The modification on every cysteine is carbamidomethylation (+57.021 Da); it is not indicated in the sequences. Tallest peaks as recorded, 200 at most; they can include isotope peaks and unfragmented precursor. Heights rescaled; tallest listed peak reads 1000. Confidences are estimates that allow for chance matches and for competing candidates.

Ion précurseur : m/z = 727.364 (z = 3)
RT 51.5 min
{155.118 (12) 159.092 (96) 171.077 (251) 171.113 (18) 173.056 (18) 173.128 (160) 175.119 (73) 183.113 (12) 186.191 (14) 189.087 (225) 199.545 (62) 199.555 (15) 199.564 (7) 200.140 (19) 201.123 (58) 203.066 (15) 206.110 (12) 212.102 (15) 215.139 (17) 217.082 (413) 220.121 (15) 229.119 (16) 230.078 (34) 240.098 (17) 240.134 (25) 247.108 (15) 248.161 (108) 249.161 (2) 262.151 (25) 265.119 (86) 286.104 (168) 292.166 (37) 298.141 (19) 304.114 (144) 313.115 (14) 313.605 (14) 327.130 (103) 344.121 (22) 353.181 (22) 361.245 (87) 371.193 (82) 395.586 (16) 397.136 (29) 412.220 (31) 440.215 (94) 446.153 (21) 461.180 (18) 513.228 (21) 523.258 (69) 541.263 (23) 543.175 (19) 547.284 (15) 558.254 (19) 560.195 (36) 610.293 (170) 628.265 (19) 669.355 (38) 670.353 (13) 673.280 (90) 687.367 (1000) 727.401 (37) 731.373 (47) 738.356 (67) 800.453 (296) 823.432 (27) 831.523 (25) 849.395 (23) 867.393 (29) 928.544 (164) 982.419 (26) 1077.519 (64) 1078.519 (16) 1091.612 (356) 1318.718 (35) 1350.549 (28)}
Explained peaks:
- 248.161: y2
- 361.245: y3
- 687.367: y6
- 800.453: y7
- 928.544: y8
- 1091.612: y9
- 217.082: b2
- 304.114: b3
- 669.355: y6-H2O
- 286.104: b3-H2O
- 738.356: b13-H2O++
- 189.087: a2
- 173.128: int. SL-CO
- 183.113: int. SL-H2O
- 201.123: int. SL
- 203.066: int. DS
- 212.102: int. PN
- 215.139: int. LT
- 229.119: int. LD
- 230.078: int. ND
- 292.166: int. YK
- 327.130: int. PND
- 344.121: int. NDN
- 440.215: int. IPND
- 446.153: int. DTND
- 541.263: int. PNDLT
- 249.161: y2 13C
- 670.353: y6-H2O 13C
Sequences that fit:
1. TDSLDTNDNIYKIPNDLTK, 0.99
PTMs: none
Calculated monoisotopic mass: 2179.0645 Da
Share of listed intensity explained: 67%
Cleavages seen: 8 of 18
Source protein: Titin (A0A5K4F423)
Residues: 2077-2095

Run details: Taxonomy: Schistosoma mansoni. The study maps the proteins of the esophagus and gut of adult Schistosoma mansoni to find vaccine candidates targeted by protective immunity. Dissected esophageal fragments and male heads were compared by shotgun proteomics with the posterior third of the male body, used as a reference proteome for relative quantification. Peptides were generated by digestion with trypsin.